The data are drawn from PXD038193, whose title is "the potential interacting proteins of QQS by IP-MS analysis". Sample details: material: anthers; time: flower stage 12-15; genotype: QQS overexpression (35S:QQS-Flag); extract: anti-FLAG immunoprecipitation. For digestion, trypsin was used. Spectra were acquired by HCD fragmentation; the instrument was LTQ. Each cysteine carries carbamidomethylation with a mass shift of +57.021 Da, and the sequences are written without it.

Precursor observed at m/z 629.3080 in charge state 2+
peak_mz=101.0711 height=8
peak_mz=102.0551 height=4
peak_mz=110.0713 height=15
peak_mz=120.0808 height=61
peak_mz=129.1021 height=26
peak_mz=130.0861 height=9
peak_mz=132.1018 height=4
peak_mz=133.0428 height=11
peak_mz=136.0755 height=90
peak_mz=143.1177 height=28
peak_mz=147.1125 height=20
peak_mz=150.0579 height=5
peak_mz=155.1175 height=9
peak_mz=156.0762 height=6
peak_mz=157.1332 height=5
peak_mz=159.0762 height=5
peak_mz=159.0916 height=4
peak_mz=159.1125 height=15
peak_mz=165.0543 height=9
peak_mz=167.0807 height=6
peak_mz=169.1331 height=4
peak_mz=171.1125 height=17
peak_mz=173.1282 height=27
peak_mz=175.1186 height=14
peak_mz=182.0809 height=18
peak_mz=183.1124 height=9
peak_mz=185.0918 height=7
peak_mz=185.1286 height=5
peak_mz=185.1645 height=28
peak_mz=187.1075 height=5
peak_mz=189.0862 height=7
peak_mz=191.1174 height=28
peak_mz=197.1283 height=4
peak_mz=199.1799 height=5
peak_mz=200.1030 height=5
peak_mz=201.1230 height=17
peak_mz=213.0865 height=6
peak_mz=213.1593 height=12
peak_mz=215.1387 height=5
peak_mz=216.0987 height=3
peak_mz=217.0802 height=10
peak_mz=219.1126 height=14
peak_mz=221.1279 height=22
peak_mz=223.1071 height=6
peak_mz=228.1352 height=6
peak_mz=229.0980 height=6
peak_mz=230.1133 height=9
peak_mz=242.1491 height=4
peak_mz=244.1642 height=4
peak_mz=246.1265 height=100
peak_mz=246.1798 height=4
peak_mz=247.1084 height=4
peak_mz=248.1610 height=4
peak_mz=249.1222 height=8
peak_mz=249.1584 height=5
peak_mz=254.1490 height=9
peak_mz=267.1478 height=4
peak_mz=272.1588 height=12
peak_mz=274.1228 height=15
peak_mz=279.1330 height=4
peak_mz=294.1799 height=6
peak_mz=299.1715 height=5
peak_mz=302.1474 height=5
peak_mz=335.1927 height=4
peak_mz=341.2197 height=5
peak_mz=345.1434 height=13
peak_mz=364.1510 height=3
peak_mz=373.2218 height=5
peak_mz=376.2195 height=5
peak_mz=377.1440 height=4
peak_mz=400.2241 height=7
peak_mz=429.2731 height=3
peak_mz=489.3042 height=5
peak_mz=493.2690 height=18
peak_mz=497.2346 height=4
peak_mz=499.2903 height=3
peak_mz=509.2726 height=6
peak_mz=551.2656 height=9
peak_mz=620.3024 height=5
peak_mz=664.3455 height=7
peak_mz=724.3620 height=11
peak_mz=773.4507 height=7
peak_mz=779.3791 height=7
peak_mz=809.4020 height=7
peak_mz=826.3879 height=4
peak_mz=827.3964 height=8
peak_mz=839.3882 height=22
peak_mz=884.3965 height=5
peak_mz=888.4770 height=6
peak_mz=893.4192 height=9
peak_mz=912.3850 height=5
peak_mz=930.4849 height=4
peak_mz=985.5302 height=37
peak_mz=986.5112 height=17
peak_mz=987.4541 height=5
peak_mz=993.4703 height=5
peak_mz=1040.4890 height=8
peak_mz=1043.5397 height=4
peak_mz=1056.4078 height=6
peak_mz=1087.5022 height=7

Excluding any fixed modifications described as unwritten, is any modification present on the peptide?
Nope.

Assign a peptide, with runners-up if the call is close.
GLTFDSQGSAFK (99%)

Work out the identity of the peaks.
120.0808	Imm-F
143.1177	a2
129.1021	y1-H2O
839.3882	y8
147.1125	y1
171.1125	b2
272.1588	b3
724.3620	y7
254.1490	b3-H2O
130.0861	y1-NH3
101.0711	Imm-Q
1087.5022	y10
509.2726	y5
294.1799	y2
620.3024	prec-H2O++
244.1642	a3

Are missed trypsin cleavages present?
The peptide contains none.

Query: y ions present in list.
y1, y2, y5, y7, y8 and y10.

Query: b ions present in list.
b2 and b3.